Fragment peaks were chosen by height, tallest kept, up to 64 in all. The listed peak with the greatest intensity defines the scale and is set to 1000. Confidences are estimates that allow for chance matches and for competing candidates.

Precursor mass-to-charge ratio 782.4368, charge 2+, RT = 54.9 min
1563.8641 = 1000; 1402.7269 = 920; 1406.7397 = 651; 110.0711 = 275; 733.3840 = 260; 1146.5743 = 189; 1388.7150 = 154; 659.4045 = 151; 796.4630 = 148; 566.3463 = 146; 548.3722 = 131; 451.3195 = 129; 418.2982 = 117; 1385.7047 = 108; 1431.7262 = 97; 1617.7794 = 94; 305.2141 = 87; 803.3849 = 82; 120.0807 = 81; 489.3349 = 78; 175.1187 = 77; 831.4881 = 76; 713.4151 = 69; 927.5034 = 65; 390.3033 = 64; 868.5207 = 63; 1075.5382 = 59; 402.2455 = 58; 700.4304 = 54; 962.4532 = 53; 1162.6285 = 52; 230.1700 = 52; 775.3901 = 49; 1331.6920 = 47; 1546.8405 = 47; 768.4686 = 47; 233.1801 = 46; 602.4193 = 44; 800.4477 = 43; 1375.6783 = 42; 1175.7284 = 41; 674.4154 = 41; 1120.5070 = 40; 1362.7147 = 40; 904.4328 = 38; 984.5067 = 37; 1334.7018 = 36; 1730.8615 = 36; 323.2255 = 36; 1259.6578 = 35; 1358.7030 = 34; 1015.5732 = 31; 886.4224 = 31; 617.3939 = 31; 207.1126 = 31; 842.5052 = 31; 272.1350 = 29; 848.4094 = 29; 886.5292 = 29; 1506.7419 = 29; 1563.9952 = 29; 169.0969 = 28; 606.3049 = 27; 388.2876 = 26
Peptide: [+304.2071]-IALNDTTEINR - 99%
Molecular formula: C60[13C]7H115N17[15N]2O23 | Explained intensity: 34% | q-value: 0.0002 | Source protein: Voltage-dependent L-type calcium channel subunit alpha-1C (Cacna1c, P22002) | Residues: 1414-1424 | Protein's organism: Rattus norvegicus | Observed mass: 1562.859 Da | Residues whose order the peaks leave open: T6-E8, I9-N10
Peak assignments:
175.1187 y1
272.1350 y2-NH3
305.2141 intact tag
390.3033 a1
402.2455 y3
418.2982 b1
489.3349 b2
602.4193 b3
733.3840 y6
831.4881 b5
848.4094 y7
962.4532 y8
1015.5732 b7-H2O
1075.5382 y9
1146.5743 y10
1162.6285 b8
1563.8641 prec

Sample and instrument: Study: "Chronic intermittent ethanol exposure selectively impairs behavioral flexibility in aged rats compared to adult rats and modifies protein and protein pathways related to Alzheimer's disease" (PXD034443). In terms of species, the sample is from Rattus norvegicus. Recorded for this sample: material: hippocampus; time: aged (70 weeks old at start); tmt mix: ethanol gavage and water gavage rats; fraction: 23. Enzyme used for proteolysis: trypsin. MS/MS acquired on Q Exactive HF.